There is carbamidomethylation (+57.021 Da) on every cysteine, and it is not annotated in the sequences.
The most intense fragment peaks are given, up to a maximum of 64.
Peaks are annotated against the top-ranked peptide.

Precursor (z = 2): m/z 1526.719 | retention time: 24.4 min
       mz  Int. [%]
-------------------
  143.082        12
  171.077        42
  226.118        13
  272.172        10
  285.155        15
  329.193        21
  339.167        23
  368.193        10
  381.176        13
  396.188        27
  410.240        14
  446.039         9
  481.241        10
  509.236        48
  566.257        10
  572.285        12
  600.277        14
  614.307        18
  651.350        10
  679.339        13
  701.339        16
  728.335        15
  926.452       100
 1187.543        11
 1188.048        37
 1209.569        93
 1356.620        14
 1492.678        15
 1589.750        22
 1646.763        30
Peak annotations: {"int. P[Oxidation]G-CO": 143.082, "int. P[Oxidation]G": 171.077, "int. PQ": 226.118, "y2": 272.172, "y3": 329.193, "int. PP[Oxidation]GA": 339.167, "int. P[Oxidation]GPP[Oxidation]": 381.176, "int. P[Oxidation]GPQ": 396.188, "int. P[Oxidation]GPP[Oxidation]GA": 509.236, "int. P[Oxidation]GPQGF": 600.277, "y6": 614.307, "a8": 651.350, "b8": 679.339, "y7": 701.339, "y10": 926.452, "y25 2+": 1187.543, "y13": 1209.569, "y29 2+": 1356.620, "y16": 1492.678, "y17": 1589.750, "y18": 1646.763}
Matches:
* GLP[Oxidation]GPP[Oxidation]GAP[Oxidation]GPQGFQGPPGEPGEPGASGPMGPR | 0.35
Observed mass: 3051.423 Da

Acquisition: Derived from Homo sapiens. Conditions of this sample: material: anterior tibialis tendon; extract: fascicle (laser capture). Cleaved with trypsin. Mass spectrometer: Q Exactive.